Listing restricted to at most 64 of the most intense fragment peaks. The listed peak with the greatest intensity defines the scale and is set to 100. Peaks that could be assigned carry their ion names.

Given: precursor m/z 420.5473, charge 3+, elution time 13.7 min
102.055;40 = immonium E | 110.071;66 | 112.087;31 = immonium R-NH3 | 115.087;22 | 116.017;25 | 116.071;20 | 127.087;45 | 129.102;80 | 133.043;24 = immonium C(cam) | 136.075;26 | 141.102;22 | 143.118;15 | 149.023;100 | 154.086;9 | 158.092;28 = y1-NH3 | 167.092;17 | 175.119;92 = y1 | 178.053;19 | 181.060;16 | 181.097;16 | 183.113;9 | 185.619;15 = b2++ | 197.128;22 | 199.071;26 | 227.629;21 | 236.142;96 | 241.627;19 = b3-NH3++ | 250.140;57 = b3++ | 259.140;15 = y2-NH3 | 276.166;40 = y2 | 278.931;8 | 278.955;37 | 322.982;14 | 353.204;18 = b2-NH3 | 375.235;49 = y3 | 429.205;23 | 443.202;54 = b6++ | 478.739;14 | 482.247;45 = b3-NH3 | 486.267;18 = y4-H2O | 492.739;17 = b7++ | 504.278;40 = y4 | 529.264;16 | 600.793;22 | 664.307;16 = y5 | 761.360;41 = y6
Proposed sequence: [Carbamidomethyl]-RREPC[Carbamidomethyl]EVTR (confidence 75%)
Measured neutral mass: 1258.620 Da

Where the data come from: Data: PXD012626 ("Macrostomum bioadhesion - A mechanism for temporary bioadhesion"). Organism of origin: Macrostomum lignano. The sample: strain: DV1; material: adhesive footprints. The protease here was trypsin. Instrument: Q Exactive (fragmentation by HCD).